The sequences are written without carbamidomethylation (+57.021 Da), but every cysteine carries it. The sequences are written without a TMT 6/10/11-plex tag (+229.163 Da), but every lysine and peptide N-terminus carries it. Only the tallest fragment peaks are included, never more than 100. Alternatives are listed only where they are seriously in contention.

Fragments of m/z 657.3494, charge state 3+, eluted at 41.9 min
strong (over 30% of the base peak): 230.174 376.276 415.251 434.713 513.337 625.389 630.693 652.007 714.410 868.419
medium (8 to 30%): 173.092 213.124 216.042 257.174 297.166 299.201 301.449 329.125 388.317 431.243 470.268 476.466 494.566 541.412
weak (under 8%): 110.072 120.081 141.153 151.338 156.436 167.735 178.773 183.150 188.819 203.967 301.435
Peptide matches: {"GQPIY[Phospho]IQFSNHK": "near certain"}
Mods: phosphorylation on Y5 | Formula: C82[13C]8H139N20[15N]2O25P | Error: +1.8 ppm | Bonds covered: 7 of 11 | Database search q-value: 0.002 | Source protein: Polypyrimidine tract-binding protein 1 (PTBP1, P26599) | Position in protein: 123-134 | Species: Homo sapiens | Residues the ladder does not order: G1-Q2, P3-I4, I6-Q7, S9-N10
Fragment assignments: 110.072 = H immonium | 120.081 = F immonium | 216.042 = Y(ph) immonium | 257.174 = y2++ | 376.276 = y1 | 415.251 = b2 | 431.243 = y5++ | 513.337 = y2 | 625.389 = b4 | 714.410 = y4 | 868.419 = b5

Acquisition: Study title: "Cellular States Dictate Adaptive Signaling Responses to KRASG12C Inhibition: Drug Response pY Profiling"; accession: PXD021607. The sample was sourced from Homo sapiens. The sample: material: KRAS G12C lung cancer cell lines; genotype: KRAS G12C; extract: phosphotyrosine peptide enrichment (anti-pY-1000 and IMAC). Protease used: trypsin. The mass spectrometer was Q Exactive.